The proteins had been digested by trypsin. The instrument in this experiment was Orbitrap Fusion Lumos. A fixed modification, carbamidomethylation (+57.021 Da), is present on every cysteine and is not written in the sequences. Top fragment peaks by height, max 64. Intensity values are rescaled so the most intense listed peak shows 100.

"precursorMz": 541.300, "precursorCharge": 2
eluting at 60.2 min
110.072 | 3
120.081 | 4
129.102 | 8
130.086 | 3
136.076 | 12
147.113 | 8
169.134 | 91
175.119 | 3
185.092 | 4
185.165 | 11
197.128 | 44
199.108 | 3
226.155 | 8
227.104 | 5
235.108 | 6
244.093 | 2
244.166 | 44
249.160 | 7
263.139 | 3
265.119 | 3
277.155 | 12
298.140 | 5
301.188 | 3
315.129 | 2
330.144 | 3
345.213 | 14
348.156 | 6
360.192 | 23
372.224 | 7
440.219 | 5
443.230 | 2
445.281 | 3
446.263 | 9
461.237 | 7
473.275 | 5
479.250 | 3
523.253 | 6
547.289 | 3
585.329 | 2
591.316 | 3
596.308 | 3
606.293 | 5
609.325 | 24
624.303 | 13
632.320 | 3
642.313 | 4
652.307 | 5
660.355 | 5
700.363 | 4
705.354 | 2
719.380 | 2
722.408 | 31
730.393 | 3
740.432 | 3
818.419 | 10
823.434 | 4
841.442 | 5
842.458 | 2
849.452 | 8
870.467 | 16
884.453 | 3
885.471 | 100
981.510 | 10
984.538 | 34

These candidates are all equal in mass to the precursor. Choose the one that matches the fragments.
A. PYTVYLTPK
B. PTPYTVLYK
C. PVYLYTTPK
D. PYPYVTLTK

PVYLYTTPK, candidate C. How many b and y ions match? 6 for A, 3 for B, 11 for C and 2 for D.

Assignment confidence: almost certain
Assignments:
147.11  y1
244.17  y2
345.21  y3
446.26  y4
609.33  y5
722.41  y6
885.47  y7
984.54  y8
197.13  b2
360.19  b3
473.28  b4
129.10  y1-H2O
130.09  y1-NH3
226.16  y2-H2O
591.32  y5-H2O
719.38  b6-H2O
169.13  a2
445.28  a4
199.11  TP internal
249.16  YL-CO internal
263.14  VY internal
265.12  YT internal
277.16  YL internal
440.22  YLY internal
479.25  LYTT internal
136.08  imm(Y)